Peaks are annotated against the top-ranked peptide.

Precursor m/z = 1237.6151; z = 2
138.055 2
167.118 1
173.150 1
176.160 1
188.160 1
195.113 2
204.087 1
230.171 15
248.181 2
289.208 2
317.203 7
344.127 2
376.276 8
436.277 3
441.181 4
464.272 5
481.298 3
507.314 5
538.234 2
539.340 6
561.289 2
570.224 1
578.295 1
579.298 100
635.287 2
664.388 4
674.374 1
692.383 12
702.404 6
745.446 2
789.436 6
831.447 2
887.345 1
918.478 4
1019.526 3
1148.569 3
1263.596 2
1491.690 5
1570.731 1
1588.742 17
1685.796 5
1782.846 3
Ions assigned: b3+ = 579.298, y11+ = 1588.742, cleaved tag = 230.171, b4+ = 692.383, y1+ = 376.276, b1+ = 317.203, y2+ = 539.340, y3+ = 702.404, b5+ = 789.436, y12+ = 1685.796, y10+ = 1491.690, b2+ = 464.272, a4+ = 664.388, y5+ = 918.478, a2+ = 436.277, y13+ = 1782.846, b3-H2O+ = 561.289, a1+ = 289.208, y4+ = 831.447, y8+ = 1263.596, PP internal = 195.113, b4-H2O+ = 674.374, PP-CO internal = 167.118, y11-H2O+ = 1570.731
Assignment: [TMT6plex]-SFDIPPPPMEESSEYYK[TMT6plex]
Confidence: firm
Not ruled out: none close
Bond coverage: 13 of 16
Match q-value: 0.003
Stretches of unproven order: P8-M9, E10-S12

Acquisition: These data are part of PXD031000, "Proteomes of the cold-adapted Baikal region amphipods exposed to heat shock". The sample: organism: Eulimnogammarus verrucosus; material: whole body; mixed conditions: heat shock (24.6 °C, 24 h), control 6 °C before and after exposition, pooled reference. Digest: trypsin. Data were collected on Q Exactive. Fragment peaks have been charge-reduced to 1+ wherever their charge could be determined.